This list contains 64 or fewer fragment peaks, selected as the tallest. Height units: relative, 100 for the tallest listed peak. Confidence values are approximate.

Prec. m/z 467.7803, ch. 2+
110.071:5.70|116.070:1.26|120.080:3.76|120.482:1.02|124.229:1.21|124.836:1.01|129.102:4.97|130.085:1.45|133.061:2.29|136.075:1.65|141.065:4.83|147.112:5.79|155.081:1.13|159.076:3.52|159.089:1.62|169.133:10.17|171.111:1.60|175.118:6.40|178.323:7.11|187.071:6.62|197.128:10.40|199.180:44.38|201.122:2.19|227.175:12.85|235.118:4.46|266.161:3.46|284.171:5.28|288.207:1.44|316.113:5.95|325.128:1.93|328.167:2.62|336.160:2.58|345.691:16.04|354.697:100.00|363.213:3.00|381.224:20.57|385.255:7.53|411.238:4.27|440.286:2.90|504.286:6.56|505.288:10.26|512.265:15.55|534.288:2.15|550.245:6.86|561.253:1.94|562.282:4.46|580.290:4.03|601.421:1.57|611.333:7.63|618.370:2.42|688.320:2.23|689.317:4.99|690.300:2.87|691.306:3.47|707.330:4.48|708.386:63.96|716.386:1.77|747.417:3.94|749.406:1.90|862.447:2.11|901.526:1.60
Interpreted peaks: 147.112 y1+; 284.171 y2+; 381.224 y3+; 512.265 y4+; 611.333 y5+; 708.386 y6+; 354.697 y6++; 411.238 y7++; 227.175 b2+; 129.102 y1-H2O+; 130.085 y1-NH3+; 266.161 y2-H2O+; 363.213 y3-H2O+; 199.180 a2+; 169.133 int(PV-CO); 197.128 int(PV); 235.118 int(PH); 328.167 int(PVM); 562.282 int(PVMPH); 110.071 imm(H)
Best hit: LLPVMPHK (very high, 99%)
Precursor error: -1.0 ppm; Matched intensity: 69%; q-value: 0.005

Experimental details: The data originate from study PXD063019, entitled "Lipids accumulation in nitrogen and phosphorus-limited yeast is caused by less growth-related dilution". The study's record names Yarrowia lipolytica and Rhodotorula toruloides. Recorded for this sample: strain: IFO0880; material: cells; method: label-free data-dependent acquisition, Orbitrap Fusion Lumos. Proteolysis was carried out with trypsin. MS2 fragmentation method: HCD.